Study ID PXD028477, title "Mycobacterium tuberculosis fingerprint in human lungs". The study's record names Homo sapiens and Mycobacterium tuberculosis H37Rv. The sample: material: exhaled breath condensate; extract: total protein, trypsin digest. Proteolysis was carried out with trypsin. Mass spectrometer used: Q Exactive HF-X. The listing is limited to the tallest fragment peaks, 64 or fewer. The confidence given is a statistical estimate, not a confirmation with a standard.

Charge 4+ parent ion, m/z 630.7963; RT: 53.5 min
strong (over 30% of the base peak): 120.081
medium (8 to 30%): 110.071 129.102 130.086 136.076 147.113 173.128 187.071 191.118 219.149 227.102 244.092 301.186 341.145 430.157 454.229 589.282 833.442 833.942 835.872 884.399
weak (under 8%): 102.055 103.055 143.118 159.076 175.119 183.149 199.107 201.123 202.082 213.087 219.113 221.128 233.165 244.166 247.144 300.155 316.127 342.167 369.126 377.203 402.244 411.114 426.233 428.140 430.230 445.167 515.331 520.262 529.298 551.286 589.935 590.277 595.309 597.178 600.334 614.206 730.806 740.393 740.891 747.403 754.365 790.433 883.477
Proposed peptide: DAIPENLPPLTADFAEDKDVC[Cysteinyl]K [tentative]
Measured neutral mass: 2519.156 Da
Ions assigned: Imm-E (102.055), Imm-F (120.081), y1-H2O (129.102), y1-NH3 (130.086), y1 (147.113), a2 (159.076), b2 (187.071), b3 (300.155), PEN internal (341.145), y2 (369.126), IPEN internal (454.229), y15^3 (589.935), PPLTAD internal (595.309), y12^2 (730.806), y14^2 (835.872), y15^2 (884.399)